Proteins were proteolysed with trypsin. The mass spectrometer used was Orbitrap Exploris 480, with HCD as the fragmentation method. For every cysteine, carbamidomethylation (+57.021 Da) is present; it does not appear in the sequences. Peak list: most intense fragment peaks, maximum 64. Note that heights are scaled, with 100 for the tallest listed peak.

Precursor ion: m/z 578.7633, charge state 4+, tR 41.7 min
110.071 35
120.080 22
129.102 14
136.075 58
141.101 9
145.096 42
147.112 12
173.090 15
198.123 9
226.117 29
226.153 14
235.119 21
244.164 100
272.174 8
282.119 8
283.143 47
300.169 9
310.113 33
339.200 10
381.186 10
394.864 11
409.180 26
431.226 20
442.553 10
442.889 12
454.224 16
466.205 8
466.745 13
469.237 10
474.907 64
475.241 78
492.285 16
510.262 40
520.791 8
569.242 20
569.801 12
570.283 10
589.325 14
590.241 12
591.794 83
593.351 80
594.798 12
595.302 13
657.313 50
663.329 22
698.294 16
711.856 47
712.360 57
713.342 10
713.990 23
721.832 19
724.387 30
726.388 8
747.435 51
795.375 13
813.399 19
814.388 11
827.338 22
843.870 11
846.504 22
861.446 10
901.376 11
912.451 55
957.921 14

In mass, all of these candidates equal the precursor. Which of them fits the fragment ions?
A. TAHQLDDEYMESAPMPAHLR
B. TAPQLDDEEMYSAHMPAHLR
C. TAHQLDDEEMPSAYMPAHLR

Final answer: B, TAPQLDDEEMYSAHMPAHLR. Number of matched b and y ions: 4 for A, 15 for B and 4 for C.

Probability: 99%
Peaks accounted for:
- y(5), 593.351
- y(6), 724.387
- y(7), 861.446
- y(7)++, 431.226
- y(8)++, 466.745
- y(9)++, 510.262
- y(10)++, 591.794
- y(10)+++, 394.864
- y(11)++, 657.313
- y(12)++, 721.832
- y(14)++, 843.870
- y(15)++, 901.376
- y(16)++, 957.921
- y(18)+++, 713.990
- b(2), 173.090
- a(2), 145.096
- internal PQL, 339.200
- internal PQLD, 454.224
- internal PQLDDE, 698.294
- H immonium, 110.071
- Y immonium, 136.075